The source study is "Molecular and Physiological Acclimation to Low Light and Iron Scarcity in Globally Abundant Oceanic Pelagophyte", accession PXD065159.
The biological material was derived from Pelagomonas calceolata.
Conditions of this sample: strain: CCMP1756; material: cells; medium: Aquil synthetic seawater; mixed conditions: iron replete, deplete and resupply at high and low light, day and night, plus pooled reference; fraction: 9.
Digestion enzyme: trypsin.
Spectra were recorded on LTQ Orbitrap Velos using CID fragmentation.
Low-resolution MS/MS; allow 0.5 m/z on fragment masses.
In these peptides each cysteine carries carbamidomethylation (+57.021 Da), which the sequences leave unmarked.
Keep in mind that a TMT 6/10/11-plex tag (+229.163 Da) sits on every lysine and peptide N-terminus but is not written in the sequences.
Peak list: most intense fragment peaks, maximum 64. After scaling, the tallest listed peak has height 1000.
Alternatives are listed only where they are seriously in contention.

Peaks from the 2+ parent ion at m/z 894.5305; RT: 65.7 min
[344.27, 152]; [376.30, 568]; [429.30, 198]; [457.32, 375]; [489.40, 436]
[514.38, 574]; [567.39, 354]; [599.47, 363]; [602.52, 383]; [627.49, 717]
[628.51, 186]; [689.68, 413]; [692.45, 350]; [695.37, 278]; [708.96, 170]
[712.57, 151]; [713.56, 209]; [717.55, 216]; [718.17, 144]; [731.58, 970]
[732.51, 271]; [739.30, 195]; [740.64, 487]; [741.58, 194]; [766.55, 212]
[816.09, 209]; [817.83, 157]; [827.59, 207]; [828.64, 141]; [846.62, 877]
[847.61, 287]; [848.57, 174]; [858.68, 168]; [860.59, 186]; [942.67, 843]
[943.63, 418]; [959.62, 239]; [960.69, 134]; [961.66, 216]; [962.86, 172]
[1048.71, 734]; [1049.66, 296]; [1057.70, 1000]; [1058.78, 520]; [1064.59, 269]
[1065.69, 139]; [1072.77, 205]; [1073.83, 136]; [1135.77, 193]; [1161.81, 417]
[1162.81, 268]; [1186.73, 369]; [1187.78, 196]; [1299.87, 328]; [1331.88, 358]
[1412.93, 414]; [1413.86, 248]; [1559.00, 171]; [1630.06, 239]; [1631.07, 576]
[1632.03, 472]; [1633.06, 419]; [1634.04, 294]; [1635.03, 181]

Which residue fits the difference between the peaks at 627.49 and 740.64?
The spacing of 113.15 matches leucine or isoleucine (L/I), whose residue mass is 113.08.

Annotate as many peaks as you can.
- y1, 376.30
- y2, 489.40
- y3, 602.52
- y4, 731.58
- y5, 846.62
- y6, 961.66
- y7, 1048.71
- y8, 1161.81
- y10, 1331.88
- b2, 344.27
- b3, 457.32
- b4, 514.38
- b5, 627.49
- b6, 740.64
- b7, 827.59
- b8, 942.67
- b9, 1057.70
- b10, 1186.73
- b11, 1299.87
- b12, 1412.93
- y4-H2O, 713.56
- a3, 429.30
- a5, 599.47
- a6, 712.57
- b5 iso1, 628.51
- y4 iso1, 732.51
- b6 iso1, 741.58
- y5 iso1, 847.61
- b8 iso1, 943.63
- y7 iso1, 1049.66
- b9 iso1, 1058.78
- y8 iso1, 1162.81
- b10 iso1, 1187.78
- b12 iso1, 1413.86

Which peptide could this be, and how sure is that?
#1 GGLGLLSDDELLK | confident, 99%